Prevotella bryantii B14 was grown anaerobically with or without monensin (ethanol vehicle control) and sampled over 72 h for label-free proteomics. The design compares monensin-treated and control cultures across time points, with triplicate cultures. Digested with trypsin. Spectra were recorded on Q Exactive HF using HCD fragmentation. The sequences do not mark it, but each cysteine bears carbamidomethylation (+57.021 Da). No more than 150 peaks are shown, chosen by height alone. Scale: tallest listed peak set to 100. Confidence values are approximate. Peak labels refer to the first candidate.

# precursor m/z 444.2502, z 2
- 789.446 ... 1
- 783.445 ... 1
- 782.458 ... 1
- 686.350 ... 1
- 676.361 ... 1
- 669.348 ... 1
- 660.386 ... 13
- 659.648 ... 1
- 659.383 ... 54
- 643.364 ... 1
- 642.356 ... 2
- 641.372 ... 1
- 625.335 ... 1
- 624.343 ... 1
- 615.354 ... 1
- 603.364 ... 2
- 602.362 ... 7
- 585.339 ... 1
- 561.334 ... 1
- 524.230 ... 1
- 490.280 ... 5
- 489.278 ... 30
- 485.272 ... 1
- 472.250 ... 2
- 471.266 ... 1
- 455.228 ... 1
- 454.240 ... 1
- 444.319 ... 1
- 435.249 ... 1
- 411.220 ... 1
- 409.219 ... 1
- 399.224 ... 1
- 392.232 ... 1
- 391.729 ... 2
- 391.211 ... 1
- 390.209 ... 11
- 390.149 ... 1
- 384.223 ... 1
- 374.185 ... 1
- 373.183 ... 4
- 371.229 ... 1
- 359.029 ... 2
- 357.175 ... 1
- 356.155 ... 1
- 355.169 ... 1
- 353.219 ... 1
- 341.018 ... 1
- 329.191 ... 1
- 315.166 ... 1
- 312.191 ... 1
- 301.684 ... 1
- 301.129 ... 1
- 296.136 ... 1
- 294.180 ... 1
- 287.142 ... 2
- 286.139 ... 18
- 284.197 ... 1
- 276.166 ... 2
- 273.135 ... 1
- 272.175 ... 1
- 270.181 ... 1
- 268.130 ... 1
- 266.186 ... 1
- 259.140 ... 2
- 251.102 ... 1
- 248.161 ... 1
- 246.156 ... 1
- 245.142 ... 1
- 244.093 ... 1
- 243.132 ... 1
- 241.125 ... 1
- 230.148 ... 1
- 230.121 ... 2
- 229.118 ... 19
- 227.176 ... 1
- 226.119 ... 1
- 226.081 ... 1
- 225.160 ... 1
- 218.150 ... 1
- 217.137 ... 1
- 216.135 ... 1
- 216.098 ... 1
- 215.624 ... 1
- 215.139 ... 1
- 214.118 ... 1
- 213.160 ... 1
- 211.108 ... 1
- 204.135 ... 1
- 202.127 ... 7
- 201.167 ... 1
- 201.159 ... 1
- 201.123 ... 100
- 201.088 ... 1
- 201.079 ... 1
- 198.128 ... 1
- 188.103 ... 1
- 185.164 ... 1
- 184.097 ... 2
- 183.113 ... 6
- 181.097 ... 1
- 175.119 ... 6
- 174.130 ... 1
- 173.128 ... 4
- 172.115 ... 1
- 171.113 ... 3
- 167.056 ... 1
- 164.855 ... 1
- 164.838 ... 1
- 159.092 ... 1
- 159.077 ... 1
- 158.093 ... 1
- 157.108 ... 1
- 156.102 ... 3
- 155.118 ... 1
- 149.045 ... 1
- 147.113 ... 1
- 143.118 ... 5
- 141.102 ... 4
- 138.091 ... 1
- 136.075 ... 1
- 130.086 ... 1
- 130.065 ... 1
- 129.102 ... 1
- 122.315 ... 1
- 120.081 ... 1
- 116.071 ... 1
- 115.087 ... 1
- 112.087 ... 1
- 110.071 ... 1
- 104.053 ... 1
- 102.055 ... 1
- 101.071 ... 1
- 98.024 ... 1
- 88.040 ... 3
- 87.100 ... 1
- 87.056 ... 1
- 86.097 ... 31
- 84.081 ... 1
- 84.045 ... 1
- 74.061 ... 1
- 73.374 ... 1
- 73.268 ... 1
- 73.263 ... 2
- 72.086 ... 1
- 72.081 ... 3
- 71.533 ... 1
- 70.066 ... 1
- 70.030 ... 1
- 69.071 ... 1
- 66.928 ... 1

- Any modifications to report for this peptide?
  The answer is no.

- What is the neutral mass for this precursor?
  The neutral mass is 886.486 Da, from (m/z − 1.00728) × 2.

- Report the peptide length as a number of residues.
  It has 8 residues.

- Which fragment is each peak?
  175.119 -> y1 +R, 276.166 -> y2 +T, 390.209 -> y3 +N, 489.278 -> y4 +V, 245.142 -> y4++, 602.362 -> y5 +L, 301.684 -> y5++, 659.383 -> y6 +G, 229.118 -> b2 +DL, 286.139 -> b3 +G, 399.224 -> b4 +L, 157.108 -> y1-H2O, 158.093 -> y1-NH3, 259.140 -> y2-NH3, 373.183 -> y3-NH3, 471.266 -> y4-H2O, 472.250 -> y4-NH3, 585.339 -> y5-NH3, 641.372 -> y6-H2O, 642.356 -> y6-NH3, 211.108 -> b2-H2O, 268.130 -> b3-H2O, 88.040 -> a1, 201.123 -> a2, 371.229 -> a4, 435.249 -> prec-H2O++, 143.118 -> internal LG-CO, 171.113 -> internal LG, 185.164 -> internal LV-CO, 188.103 -> internal NT-CO, 213.160 -> internal LV, 214.118 -> internal VN, 216.098 -> internal NT, 270.181 -> internal GLV, 284.197 -> internal LGL, 315.166 -> internal VNT, 384.223 -> internal GLVN, 72.081 -> imm(V), 74.061 -> imm(T), 86.097 -> imm(L/I), 87.056 -> imm(N), 112.087 -> imm(R-NH3), 87.100 -> imm(L/I) isotope, 172.115 -> internal LG isotope, 202.127 -> a2 isotope, 230.121 -> b2 isotope, 287.142 -> b3 isotope, 374.185 -> y3-NH3 isotope, 391.211 -> y3 isotope, 490.280 -> y4 isotope, 603.364 -> y5 isotope, 643.364 -> y6-NH3 isotope, 660.386 -> y6 isotope

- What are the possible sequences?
  * DLGLVNTR | 0.99
Likely also present: IENWIDATNKK, 3+, precursor 444.57. Ions: 147.113 -> y1, 243.132 -> b2, 357.175 -> b3, 561.334 -> y5, 676.361 -> y6, 789.446 -> y7